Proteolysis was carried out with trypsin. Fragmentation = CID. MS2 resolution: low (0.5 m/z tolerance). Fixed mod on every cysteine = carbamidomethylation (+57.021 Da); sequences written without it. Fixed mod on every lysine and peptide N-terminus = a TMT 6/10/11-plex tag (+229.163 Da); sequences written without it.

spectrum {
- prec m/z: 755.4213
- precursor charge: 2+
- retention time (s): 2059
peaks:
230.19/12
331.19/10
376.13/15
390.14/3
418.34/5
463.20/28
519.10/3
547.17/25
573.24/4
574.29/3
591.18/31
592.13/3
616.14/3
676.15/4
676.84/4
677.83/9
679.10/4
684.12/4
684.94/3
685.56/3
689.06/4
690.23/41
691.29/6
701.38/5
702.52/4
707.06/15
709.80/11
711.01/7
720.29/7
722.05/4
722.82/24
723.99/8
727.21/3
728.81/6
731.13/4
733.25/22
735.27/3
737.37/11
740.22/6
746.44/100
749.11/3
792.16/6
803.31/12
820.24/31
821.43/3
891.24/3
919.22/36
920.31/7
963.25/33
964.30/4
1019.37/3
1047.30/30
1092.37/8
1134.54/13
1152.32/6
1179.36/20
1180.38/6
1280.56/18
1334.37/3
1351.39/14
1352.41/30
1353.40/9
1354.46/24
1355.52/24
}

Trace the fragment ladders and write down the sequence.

The neutral mass of the precursor (m/z 755.4213, 2+) is 1508.828 Da.

y ions: C-terminus first, starting mass water plus a proton (19.018):
y1 376.13: +357.11 = K(+229.16)
y2 463.20: +87.07 = S
y3 591.18: +127.98 = Q
y4 690.23: +99.05 = V
y5 803.31: +113.08 = L/I
y6 963.25: +159.94 = C(+57.02)
y7 1092.37: +129.12 = E
y8 1179.36: +86.99 = S
Final y -> MH+: 330.48 = T with the terminal +229.16

Beginning at a proton (1.007), read the b ions from the N-terminus:
b1 331.19: +330.18 = T with the terminal +229.16
b3 547.17: +215.98 = possibly D + T, or E + S
b4 707.06: +159.89 = C(+57.02)
b5 820.24: +113.18 = L/I
b6 919.22: +98.98 = V
b7 1047.30: +128.08 = Q
b8 1134.54: +87.24 = S
MH+ minus water minus the last b ion: 357.28 = K(+229.16)

The peptide TSECIVQSK is the match, with a theoretical mass of 1508.827 Da. These steps cannot tell L from I.

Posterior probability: 0.99
Peaks accounted for:
331.19  b1+
376.13  y1+
390.14  a2+
463.20  y2+
519.10  a3+
547.17  b3+
573.24  y3-H2O+
591.18  y3+
592.13  y3+ isotope
679.10  a4+
689.06  b4-H2O+
690.23  y4+
691.29  y4+ isotope
707.06  b4+
746.44  p-H2O++
792.16  a5+
803.31  y5+
820.24  b5+
821.43  b5+ isotope
891.24  a6+
919.22  b6+
920.31  b6+ isotope
963.25  y6+
964.30  y6+ isotope
1019.37  a7+
1047.30  b7+
1092.37  y7+
1134.54  b8+
1179.36  y8+
1180.38  y8+ isotope